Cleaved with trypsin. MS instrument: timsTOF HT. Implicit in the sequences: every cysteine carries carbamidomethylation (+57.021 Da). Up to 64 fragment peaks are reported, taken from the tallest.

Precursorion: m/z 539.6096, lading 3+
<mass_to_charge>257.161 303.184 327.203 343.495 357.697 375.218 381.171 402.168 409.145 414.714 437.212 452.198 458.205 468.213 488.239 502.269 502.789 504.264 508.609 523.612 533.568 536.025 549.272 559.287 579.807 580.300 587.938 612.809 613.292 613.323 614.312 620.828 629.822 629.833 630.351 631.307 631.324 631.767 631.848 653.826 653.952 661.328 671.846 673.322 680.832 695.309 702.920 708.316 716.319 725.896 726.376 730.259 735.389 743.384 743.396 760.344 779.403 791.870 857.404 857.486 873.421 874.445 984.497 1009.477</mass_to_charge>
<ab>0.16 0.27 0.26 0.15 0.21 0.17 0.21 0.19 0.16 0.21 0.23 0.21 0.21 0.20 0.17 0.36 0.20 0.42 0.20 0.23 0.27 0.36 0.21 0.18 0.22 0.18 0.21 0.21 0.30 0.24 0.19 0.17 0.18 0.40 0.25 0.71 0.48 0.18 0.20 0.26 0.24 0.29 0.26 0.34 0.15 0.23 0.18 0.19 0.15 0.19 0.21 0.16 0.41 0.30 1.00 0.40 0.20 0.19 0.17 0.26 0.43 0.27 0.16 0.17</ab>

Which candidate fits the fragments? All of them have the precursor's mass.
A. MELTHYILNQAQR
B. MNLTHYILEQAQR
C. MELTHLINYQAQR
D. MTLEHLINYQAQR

B, peptide MNLTHYILEQAQR. Matching b and y ions: 2 for A, 8 for B, 2 for C and 2 for D.

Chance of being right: 0.98
Peak identities: b7(2+) = 437.21, y4 = 502.27, b9-H2O(2+) = 549.27, y10-H2O(2+) = 620.83, y10(2+) = 629.83, y5 = 631.32, y6-H2O = 726.38, y12(2+) = 743.40, b6 = 760.34, y7 = 857.49, b7 = 873.42